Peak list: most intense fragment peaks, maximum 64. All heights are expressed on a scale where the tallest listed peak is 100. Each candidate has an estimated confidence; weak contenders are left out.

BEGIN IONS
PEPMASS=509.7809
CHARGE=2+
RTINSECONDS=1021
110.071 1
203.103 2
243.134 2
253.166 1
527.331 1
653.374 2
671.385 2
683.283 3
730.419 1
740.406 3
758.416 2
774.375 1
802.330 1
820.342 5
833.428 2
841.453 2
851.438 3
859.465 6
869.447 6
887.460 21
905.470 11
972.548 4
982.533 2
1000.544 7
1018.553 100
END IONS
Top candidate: IRKEGSSEI
Estimated probability: 0.95
Runners-up: LRKASDSEL (prob. 0.05)
The fragments do not clearly separate these candidates.
PTMs: none
Calculated monoisotopic mass: 1017.5455 Da
Matched intensity: 83%
Backbone bonds with an ion: 5 of 8
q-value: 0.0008
Source protein: Lysine-specific demethylase 7A (KDM7A, Q6ZMT4)
Location: 828-836
Taxon: Homo sapiens
Precursor neutral mass: 1017.547 Da
Explained peaks, assuming the first: 1018.553 = p, 887.460 = b8, 905.470 = y8, 859.465 = a8, 869.447 = b8-H2O, 740.406 = b7-H2O, 758.416 = b7, 243.134 = y2-H2O, 671.385 = b6, 653.374 = b6-H2O, 730.419 = a7, 527.331 = b4, 253.166 = b2-NH3

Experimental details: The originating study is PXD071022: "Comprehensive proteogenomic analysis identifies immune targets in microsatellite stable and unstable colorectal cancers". The sample is from Homo sapiens. Experimental condition: material: primary tumor tissue (colon); clinical group: colorectal adenocarcinoma; extract: HLA class I peptides (W6/32 immunoprecipitation). Enzyme field: none; sample not digested. Data were collected on Orbitrap Ascend.